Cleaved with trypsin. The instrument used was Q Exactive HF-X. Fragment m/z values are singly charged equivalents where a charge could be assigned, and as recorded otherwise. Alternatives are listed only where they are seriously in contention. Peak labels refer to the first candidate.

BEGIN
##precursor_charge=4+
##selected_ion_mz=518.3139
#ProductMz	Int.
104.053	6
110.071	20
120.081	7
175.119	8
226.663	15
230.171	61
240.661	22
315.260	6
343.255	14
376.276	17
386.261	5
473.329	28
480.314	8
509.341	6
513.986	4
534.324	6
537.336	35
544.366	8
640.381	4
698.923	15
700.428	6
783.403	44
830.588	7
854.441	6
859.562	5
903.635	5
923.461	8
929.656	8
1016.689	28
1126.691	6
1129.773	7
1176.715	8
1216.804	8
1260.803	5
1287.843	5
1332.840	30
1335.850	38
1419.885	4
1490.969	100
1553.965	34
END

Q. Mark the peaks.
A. 376.28 y1; 473.33 y2; 830.59 y3; 929.66 y4; 1016.69 y5; 1129.77 y6; 1216.80 y7; 1287.84 y8; 343.26 b1; 480.31 b2; 240.66 b2++; 537.34 b3; 783.40 b5; 854.44 b6; 923.46 b7-H2O; 315.26 a1; 509.34 a3; 544.37 SVK[+229.1629] internal; 104.05 imm. M; 110.07 imm. H; 230.17 tag ion

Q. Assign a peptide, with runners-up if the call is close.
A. [+229.1629]-IHGMDASISVK[+229.1629]PK[+229.1629]
Probability correct: 99%
Close rivals: n/a

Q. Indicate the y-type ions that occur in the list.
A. y1, y2, y3, y4, y5, y6, y7 and y8.

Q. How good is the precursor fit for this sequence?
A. The deviation from the calculated m/z of 518.3142 is -0.5 ppm.

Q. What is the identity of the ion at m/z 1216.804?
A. The ion at m/z 1216.804 is y7, corresponding to the last 7 residues (SISVKPK), charge 1+.